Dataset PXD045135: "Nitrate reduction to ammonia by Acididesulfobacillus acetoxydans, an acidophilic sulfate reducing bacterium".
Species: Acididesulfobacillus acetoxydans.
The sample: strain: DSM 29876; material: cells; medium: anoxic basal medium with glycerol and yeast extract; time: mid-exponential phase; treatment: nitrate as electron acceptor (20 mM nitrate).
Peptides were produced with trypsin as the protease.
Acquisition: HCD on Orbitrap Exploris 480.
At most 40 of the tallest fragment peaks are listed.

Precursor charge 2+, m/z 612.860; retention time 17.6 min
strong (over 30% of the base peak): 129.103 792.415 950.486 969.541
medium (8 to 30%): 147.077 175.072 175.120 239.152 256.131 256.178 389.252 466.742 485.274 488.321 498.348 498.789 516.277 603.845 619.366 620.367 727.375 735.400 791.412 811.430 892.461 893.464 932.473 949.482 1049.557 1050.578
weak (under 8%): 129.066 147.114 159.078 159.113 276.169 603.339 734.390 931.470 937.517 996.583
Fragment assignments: 175.120 = y1 | 498.348 = y4 | 969.541 = y9 | 485.274 = y9++ | 256.178 = b2 | 727.375 = b7 | 937.517 = b9 | 239.152 = b2-NH3
Suggested sequence: VRPSGTEPLIR [fair, 70%]; other [speculative, 30%]